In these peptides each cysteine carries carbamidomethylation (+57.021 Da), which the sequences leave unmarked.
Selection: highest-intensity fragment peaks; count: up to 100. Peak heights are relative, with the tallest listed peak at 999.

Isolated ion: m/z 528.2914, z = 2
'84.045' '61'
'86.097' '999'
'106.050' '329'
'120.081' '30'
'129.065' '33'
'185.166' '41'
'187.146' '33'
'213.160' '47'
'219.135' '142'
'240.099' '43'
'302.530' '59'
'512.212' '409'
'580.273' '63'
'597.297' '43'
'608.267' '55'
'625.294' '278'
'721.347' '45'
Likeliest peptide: (pyro)-QQTNGLLVLS, firm
Mods: cyclisation to pyroglutamate on the N-terminus | Calculated monoisotopic mass: 1054.5659 Da | Precursor error: +2.2 ppm | Backbone bonds with an ion: 5 of 9 | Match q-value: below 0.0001 | Neutral mass: 1054.568 Da | Residues the ladder does not order: Q1-Q2, T3-G5, L7-V8
What each peak is: 84.05 is a1, 86.10 is immonium L/I, 106.05 is y1, 185.17 is int(LV-CO), 213.16 is int(LV), 219.14 is y2, 240.10 is b2, 512.21 is b5, 597.30 is a6, 608.27 is b6-NH3, 625.29 is b6

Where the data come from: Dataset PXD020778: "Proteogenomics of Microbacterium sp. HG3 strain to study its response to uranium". Sample origin: Microbacterium sp. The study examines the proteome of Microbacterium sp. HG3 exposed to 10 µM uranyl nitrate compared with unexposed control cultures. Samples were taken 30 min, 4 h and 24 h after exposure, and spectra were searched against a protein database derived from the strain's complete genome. The sample: strain: HG3. The digest was prepared with trypsin. Instrument: Q Exactive HF.